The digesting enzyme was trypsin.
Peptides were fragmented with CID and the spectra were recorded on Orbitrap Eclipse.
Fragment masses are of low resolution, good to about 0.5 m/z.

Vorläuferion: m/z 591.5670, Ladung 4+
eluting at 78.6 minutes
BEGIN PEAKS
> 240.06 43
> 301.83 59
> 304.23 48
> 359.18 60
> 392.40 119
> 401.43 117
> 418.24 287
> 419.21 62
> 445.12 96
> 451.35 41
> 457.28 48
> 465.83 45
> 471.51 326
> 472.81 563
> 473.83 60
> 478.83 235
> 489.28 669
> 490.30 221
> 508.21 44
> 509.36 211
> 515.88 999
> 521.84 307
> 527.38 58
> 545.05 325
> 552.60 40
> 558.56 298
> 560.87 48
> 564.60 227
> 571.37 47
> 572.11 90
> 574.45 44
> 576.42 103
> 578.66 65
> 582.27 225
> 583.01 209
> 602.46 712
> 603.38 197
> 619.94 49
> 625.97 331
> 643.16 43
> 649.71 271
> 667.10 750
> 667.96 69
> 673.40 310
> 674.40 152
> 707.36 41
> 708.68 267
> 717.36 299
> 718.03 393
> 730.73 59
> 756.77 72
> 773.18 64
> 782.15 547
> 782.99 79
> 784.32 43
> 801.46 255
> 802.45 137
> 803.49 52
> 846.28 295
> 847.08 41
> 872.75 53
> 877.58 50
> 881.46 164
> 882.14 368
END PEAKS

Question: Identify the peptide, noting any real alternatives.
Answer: (+304.21)-GFK(+304.21)FDETEQALANER (prob. 99%)

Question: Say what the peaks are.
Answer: [(304.23, "y2"), (418.24, "y3"), (489.28, "y4"), (602.46, "y5"), (301.83, "y5++"), (673.40, "y6"), (801.46, "y7"), (401.43, "y7++"), (465.83, "y8++"), (509.36, "b2"), (471.51, "b3++"), (545.05, "b4++"), (667.10, "b6++"), (717.36, "b7++"), (782.15, "b8++"), (846.28, "b9++"), (881.46, "b10++"), (392.40, "y7-H2O++"), (419.21, "y3 iso1"), (490.30, "y4 iso1"), (603.38, "y5 iso1"), (674.40, "y6 iso1"), (802.45, "y7 iso1")]